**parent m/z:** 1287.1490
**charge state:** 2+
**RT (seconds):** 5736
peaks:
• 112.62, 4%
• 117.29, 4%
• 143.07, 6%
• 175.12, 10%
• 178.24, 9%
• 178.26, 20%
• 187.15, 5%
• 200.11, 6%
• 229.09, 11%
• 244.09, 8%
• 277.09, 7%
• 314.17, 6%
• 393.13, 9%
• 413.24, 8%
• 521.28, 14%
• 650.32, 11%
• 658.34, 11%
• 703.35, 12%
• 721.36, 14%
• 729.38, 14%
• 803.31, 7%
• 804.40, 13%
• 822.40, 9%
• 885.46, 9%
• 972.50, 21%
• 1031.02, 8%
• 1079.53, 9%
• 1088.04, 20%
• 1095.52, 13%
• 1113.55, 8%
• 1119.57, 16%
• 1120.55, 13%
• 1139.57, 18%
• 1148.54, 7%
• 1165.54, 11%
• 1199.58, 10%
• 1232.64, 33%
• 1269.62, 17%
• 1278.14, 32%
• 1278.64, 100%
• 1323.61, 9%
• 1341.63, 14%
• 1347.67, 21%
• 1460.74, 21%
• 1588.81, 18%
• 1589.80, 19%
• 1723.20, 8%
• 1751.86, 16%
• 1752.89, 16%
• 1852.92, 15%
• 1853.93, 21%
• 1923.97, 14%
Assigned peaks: 175.12 -> y1, 521.28 -> y5, 658.34 -> y6, 729.38 -> y7, 885.46 -> y9, 972.50 -> y10, 1119.57 -> y11, 1232.64 -> y12, 1347.67 -> y13, 1460.74 -> y14, 1588.81 -> y15, 1751.86 -> y16, 1852.92 -> y17, 1923.97 -> y18, 1031.02 -> y19²⁺, 1088.04 -> y20²⁺, 650.32 -> b5, 721.36 -> b6, 822.40 -> b7, 1341.63 -> b11, 1079.53 -> y20-NH3²⁺, 703.35 -> b6-H2O, 804.40 -> b7-H2O, 1095.52 -> b9-H2O, 1323.61 -> b11-H2O, 1120.55 -> b20-NH3²⁺, 1278.14 -> precursor-H2O²⁺, 1278.64 -> precursor-NH3²⁺, 1853.93 -> y17 13C
Assignment: (ac)-LKDNHATYQLDLFSGVAHGFAAR
Confidence: probable, 85%
Chemical formula: C116H173N33O34; Precursor mass error: +0.5 ppm; Share of listed intensity explained: 70%

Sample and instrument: Recorded for this sample: organism: Saccharomyces cerevisiae. The proteins were cleaved with trypsin. Spectra were acquired by HCD fragmentation.